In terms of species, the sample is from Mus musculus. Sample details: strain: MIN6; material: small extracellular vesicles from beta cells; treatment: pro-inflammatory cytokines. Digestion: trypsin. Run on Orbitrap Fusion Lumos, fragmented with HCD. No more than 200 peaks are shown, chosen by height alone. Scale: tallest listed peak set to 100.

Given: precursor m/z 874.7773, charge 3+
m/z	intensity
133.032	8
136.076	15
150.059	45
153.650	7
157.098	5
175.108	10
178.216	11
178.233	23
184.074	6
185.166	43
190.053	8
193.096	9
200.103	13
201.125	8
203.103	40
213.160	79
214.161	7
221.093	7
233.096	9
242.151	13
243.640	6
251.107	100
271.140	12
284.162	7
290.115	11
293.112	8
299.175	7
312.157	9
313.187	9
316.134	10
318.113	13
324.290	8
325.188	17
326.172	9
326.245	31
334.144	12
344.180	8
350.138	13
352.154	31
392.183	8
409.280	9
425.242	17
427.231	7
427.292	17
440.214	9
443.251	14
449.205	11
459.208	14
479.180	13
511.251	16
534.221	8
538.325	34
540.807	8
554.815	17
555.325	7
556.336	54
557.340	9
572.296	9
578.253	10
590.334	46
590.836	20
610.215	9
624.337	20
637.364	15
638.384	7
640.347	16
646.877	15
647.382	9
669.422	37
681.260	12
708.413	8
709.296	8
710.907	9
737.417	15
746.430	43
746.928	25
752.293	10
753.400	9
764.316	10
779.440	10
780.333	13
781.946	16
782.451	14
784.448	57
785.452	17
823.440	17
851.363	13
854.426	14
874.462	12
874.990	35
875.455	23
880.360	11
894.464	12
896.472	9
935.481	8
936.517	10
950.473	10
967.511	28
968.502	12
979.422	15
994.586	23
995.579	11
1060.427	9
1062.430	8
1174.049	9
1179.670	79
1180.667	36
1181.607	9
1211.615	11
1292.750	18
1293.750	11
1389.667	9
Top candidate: VIITEIDPINALQAAMEGYEVTTM
Reliability: almost certain, 99%
PTMs: none; Precursor error: +5.0 ppm; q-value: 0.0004; Specificity: one end was not made by the enzyme
Peak labels: 136.08 = imm. Y | 150.06 = y1 | 175.11 = TT-CO internal | 185.17 = a2 | 193.10 = GY-CO internal | 200.10 = QA internal | 201.13 = VT internal | 203.10 = TT internal | 213.16 = b2 | 214.16 = b2 M+1 | 221.09 = GY internal | 233.10 = y2-H2O | 242.15 = LQ internal | 251.11 = y2 | 271.14 = QAA internal | 293.11 = YE internal | 299.18 = INA internal | 313.19 = ALQ internal | 318.11 = MEG internal | 325.19 = PIN internal | 326.17 = IDP internal | 326.25 = b3 | 334.14 = y3-H2O | 344.18 = ITE internal | 350.14 = EGY internal | 352.15 = y3 | 392.18 = YEV internal | 409.28 = b4-H2O | 427.23 = NALQ internal | 427.29 = b4 | 440.21 = DPIN internal | 449.21 = GYEV internal | 459.21 = TEID internal | 479.18 = EGYE internal | 538.33 = b5-H2O | 556.34 = b5 | 557.34 = b5 M+1 | 637.36 = PINALQ internal | 669.42 = b6 | 784.45 = b7 | 785.45 = b7 M+1 | 994.59 = b9 | 1060.43 = y9 | 1179.67 = b11 | 1180.67 = b11 M+1 | 1292.75 = b12 | 1293.75 = b12 M+1